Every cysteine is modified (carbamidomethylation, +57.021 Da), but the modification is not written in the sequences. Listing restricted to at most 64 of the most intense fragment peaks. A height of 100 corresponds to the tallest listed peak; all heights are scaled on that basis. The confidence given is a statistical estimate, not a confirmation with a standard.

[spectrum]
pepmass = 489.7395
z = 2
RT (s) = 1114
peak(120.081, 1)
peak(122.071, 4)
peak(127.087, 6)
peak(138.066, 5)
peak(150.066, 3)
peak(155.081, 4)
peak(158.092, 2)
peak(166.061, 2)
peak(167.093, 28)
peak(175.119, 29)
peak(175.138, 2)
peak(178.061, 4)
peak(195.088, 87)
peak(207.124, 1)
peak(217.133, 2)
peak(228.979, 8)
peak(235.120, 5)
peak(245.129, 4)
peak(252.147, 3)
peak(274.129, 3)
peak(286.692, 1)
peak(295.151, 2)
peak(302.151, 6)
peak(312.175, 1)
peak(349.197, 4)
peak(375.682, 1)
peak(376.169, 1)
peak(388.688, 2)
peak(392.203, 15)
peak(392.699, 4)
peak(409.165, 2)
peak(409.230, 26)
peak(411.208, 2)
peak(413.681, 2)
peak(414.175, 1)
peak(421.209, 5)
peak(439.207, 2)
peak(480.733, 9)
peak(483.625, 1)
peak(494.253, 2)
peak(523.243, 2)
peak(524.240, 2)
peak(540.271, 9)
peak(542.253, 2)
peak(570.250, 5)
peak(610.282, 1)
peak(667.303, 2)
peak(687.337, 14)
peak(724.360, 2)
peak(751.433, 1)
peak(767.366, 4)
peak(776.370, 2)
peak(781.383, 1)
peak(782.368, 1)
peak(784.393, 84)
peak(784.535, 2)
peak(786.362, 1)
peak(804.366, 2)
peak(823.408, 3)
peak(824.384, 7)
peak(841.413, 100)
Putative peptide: HGPFMPHR (0.99)
Elemental formula: C44H63N15O9S
Calculated mass: 977.4654 Da
Precursor mass error: -1.0 ppm
Matched intensity: 89%
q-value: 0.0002
Neutral mass: 977.464 Da
Fragment annotation: 841.413 [y7] | 195.088 [b2] | 784.393 [y6] | 175.119 [y1] | 167.093 [a2] | 409.230 [y3] | 392.203 [y3-NH3] | 687.337 [y5] | 540.271 [y4] | 480.733 [p-H2O++] | 824.384 [y7-NH3] | 302.151 [internal GPF] | 127.087 [internal GP-CO] | 235.120 [internal PH] | 570.250 [b5] | 421.209 [y7++] | 392.699 [y6++] | 155.081 [internal GP] | 245.129 [internal PF] | 767.366 [y6-NH3] | 274.129 [b3-H2O] | 667.303 [b6] | 804.366 [b7] | 542.253 [a5] | 158.092 [y1-NH3] | 217.133 [internal PF-CO] | 439.207 [b4] | 295.151 [y2-NH3] | 776.370 [a7] | 523.243 [y4-NH3] | 207.124 [internal PH-CO] | 120.081 [imm F] | 312.175 [y2] | 376.169 [internal PFM] | 610.282 [internal PFMPH]

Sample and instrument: Recorded for this sample: organism: Metallosphaera javensis; material: whole cells; treatment: none (host monoculture). The peptides come from proteins digested with trypsin. Instrument: Orbitrap Exploris 480; fragmentation: HCD.